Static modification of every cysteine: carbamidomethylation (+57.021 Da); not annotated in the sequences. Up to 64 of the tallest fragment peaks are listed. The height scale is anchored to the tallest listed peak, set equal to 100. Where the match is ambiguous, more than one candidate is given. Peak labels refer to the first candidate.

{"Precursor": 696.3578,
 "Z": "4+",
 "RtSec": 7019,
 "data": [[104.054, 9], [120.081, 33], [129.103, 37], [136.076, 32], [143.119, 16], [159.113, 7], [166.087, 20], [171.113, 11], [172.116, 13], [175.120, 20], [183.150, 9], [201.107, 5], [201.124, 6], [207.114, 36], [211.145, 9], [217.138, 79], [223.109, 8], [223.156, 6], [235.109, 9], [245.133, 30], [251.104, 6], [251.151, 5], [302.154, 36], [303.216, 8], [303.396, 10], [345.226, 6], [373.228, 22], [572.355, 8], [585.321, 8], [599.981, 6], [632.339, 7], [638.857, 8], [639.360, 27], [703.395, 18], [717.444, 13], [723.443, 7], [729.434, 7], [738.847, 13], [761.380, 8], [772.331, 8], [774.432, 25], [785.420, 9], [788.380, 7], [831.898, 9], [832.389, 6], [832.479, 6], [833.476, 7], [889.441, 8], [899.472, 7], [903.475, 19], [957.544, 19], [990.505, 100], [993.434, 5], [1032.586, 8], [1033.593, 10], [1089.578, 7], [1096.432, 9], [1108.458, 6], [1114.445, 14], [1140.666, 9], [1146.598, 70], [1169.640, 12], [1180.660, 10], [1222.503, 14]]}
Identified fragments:
- imm(F), 120.081
- imm(Y), 136.076
- y1, 175.120
- a2, 207.114
- b2, 235.109
- y2, 303.216
- y5, 632.339
- b7, 729.434
- y12^2, 738.847
- y6, 761.380
- y13^2, 788.380
- y14^2, 831.898
- y7, 889.441
- b9, 957.544
Putative peptide: SFGVKPILDYSVEEDITQEEAEKR, probability 0.90
Formula: C122H192N30O44
Calculated mass: 2781.3709 Da
Mass error: +11.2 ppm
Share of listed intensity explained: 21%
Bond coverage: 11 of 23
Neutral mass: 2781.402 Da

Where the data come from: Source species: Drosophila melanogaster. The enzyme used for digestion was trypsin. The data were collected using HCD fragmentation.